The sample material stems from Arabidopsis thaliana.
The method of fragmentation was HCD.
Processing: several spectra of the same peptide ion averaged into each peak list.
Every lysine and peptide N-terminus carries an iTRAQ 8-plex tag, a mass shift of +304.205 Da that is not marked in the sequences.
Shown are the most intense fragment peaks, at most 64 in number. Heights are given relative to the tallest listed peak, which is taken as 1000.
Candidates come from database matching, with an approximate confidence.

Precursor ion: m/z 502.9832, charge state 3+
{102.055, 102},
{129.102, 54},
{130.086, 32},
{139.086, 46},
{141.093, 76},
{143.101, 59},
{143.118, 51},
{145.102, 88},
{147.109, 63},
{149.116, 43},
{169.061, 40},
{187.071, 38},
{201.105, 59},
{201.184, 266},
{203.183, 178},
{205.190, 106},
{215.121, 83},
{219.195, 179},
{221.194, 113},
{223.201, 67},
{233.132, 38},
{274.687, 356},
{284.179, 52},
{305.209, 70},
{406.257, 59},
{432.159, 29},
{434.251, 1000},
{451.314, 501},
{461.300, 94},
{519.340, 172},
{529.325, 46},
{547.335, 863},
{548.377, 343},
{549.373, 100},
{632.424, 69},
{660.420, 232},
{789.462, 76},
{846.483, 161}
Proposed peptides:
1. ELIEGLPK	99%
PTMs: only the fixed ones
Residues whose order the peaks leave open: none
What each peak is:
- y1+ +K, 451.31
- y2++ +P, 274.69
- b1+ +E, 434.25
- b2+ +L, 547.34
- b3+ +I, 660.42
- b4+ +E, 789.46
- b5+ +G, 846.48
- b2-H2O+, 529.33
- a1+, 406.26
- a2+, 519.34
- a3+, 632.42
- internal-EG-H2O, 169.06
- internal-EG, 187.07
- immonium E, 102.06
- intact tag, 305.21